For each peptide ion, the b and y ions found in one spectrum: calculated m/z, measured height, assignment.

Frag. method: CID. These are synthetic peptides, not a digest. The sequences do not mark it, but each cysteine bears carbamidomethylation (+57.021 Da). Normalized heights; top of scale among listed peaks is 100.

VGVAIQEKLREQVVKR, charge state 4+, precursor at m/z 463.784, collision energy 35
152.111   0.1 <y2++>
157.097   1.2 <b2>
167.788   0.1 <y4+++>
175.119   0.5 <y1>
201.645   0.1 <y3++>
210.475   0.1 <y5+++>
251.179   0.1 <y4++>
253.489   0.1 <y6+++>
256.166   0.7 <b3>
303.214   0.1 <y2>
305.523   0.1 <y7+++>
315.208   0.2 <y5++>
327.203   0.3 <b4>
365.561   0.1 <b10+++>
379.730   0.1 <y6++>
385.916   0.5 <y9+++>
402.282   0.2 <y3>
408.575   0.1 <b11+++>
428.930   0.2 <y10+++>
440.287   0.3 <b5>
451.261   0.1 <b12+++>
457.780   0.1 <y7++>
469.787   0.1 <b9++>
501.351   0.1 <y4>
514.322   0.5 <y8++>
517.307   0.1 <b14+++>
568.345   0.3 <b6>
578.370   0.3 <y9++>
585.020   100.0 <y15+++>
612.359   0.2 <b11++>
629.409   0.8 <y5>
642.891   0.6 <y10++>
676.388   0.3 <b12++>
697.388   0.2 <b7>
706.920   0.8 <y11++>
725.922   0.4 <b13++>
758.452   0.1 <y6>
763.462   0.4 <y12++>
775.457   0.3 <b14++>
798.981   0.7 <y13++>
825.483   0.1 <b8>
839.504   0.1 <b15++>
848.515   0.1 <y14++>
1223.711   0.1 <b11>

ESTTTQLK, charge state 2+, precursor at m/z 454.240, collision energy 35
147.113   32.4 <y1>
217.082   8.7 <b2>
245.155   5.3 <y4++>
260.197   48.3 <y2>
318.130   5.3 <b3>
346.203   23.4 <y6++>
388.255   75.1 <y3>
489.303   100.0 <y4>
520.225   16.1 <b5>
590.351   33.8 <y5>
648.284   5.4 <b6>
691.398   25.2 <y6>
761.368   16.1 <b7>
778.430   5.6 <y7>

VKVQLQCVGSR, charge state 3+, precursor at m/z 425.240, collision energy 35
131.579   0.1 <y2++>
160.090   0.2 <y3++>
175.119   3.1 <y1>
209.624   3.3 <y4++>
228.152   26.8 <b4++>
228.171   26.8 <b2>
262.151   4.8 <y2>
284.694   4.5 <b5++>
289.639   16.2 <y5++>
319.172   100.0 <y3>
327.239   4.1 <b3>
348.724   37.8 <b6++>
353.669   35.2 <y6++>
410.211   40.6 <y7++>
418.241   39.4 <y4>
455.298   16.6 <b4>
474.240   7.8 <y8++>
478.273   33.8 <b8++>
506.784   4.0 <b9++>
523.774   47.6 <y9++>
550.300   1.5 <b10++>
568.382   22.7 <b5>
578.271   60.1 <y5>
587.822   16.8 <y10++>
696.440   7.5 <b6>
706.330   2.7 <y6>
819.414   3.4 <y7>
856.471   5.0 <b7>
955.539   0.1 <b8>

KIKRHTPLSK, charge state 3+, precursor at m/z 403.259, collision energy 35
147.113   7.0 <y1>
222.644   2.4 <y4++>
234.145   3.8 <y2>
242.186   2.6 <b2>
263.695   3.3 <b4++>
273.168   4.6 <y5++>
332.224   1.8 <b5++>
341.698   11.6 <y6++>
382.748   16.1 <b6++>
419.748   2.5 <y7++>
431.275   0.2 <b7++>
444.282   16.6 <y4>
483.796   48.3 <y8++>
487.817   15.6 <b8++>
526.382   9.9 <b4>
531.333   17.2 <b9++>
540.338   100.0 <y9++>
545.329   5.4 <y5>
663.441   0.9 <b5>
682.388   1.9 <y6>

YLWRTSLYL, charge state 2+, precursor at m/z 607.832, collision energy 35
277.155   16.6 <b2>
295.165   38.4 <y2>
310.171   0.4 <b4++>
404.211   0.3 <b6++>
408.249   3.4 <y3>
460.753   7.5 <b7++>
463.234   4.1 <b3>
469.758   5.0 <y7++>
495.281   4.2 <y4>
526.300   1.9 <y8++>
542.285   100.0 <b8++>
596.329   4.9 <y5>
619.335   11.6 <b4>
720.383   4.3 <b5>
752.430   9.7 <y6>
807.415   14.4 <b6>
920.499   78.4 <b7>
938.509   44.7 <y7>
1051.594   0.4 <y8>
1083.562   24.8 <b8>

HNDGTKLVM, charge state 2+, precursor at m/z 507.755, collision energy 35
150.058   2.6 <y1>
212.582   0.6 <b4++>
249.127   12.2 <y2>
252.109   11.9 <b2>
263.106   1.7 <b5++>
296.180   0.8 <y5++>
327.154   2.0 <b6++>
362.211   1.7 <y3>
367.136   5.8 <b3>
382.205   1.2 <y7++>
383.696   16.7 <b7++>
424.158   17.2 <b4>
433.230   100.0 <b8++>
439.226   0.5 <y8++>
490.306   15.6 <y4>
525.205   8.6 <b5>
591.353   0.7 <y5>
648.375   6.0 <y6>
653.300   20.4 <b6>
763.402   11.3 <y7>
766.384   8.7 <b7>
865.453   5.8 <b8>
877.445   15.6 <y8>

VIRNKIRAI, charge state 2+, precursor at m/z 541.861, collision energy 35
203.139   6.4 <y2>
213.160   10.1 <b2>
306.203   2.8 <b5++>
357.735   12.5 <y6++>
359.240   30.2 <y3>
362.745   22.2 <b6++>
369.261   45.1 <b3>
435.785   32.3 <y7++>
440.796   100.0 <b7++>
472.324   29.8 <y4>
483.304   31.1 <b4>
492.327   15.7 <y8++>
600.419   31.4 <y5>
611.399   27.8 <b5>
714.462   63.0 <y6>
724.483   23.2 <b6>
870.563   2.7 <y7>

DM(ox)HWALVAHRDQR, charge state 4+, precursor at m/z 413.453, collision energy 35
152.092   0.2 <y2++>
175.119   2.0 <y1>
192.107   0.3 <y4+++>
237.793   1.9 <y5+++>
261.472   5.8 <y6+++>
263.070   2.6 <b2>
287.656   2.2 <y4++>
293.608   3.9 <b4++>
294.495   21.1 <y7+++>
303.178   40.1 <y2>
329.126   13.7 <b5++>
332.190   17.0 <y8+++>
356.186   23.9 <y5++>
385.668   18.5 <b6++>
391.704   100.0 <y6++>
400.129   6.5 <b3>
417.895   0.6 <y10+++>
418.204   0.6 <y3>
435.202   7.6 <b7++>
441.239   73.9 <y7++>
450.212   25.7 <b11+++>
463.581   48.9 <y11+++>
470.721   3.1 <b8++>
492.898   1.3 <b12+++>
497.781   75.7 <y8++>
512.593   9.0 <y12+++>
533.299   16.3 <y9++>
539.250   1.5 <b9++>
574.306   0.5 <y4>
586.208   2.9 <b4>
617.301   0.9 <b10++>
626.339   2.8 <y10++>
657.245   19.4 <b5>
674.814   0.2 <b11++>
694.868   0.1 <y11++>
711.365   1.3 <y5>
770.329   10.8 <b6>
869.397   1.2 <b7>
940.435   0.3 <b8>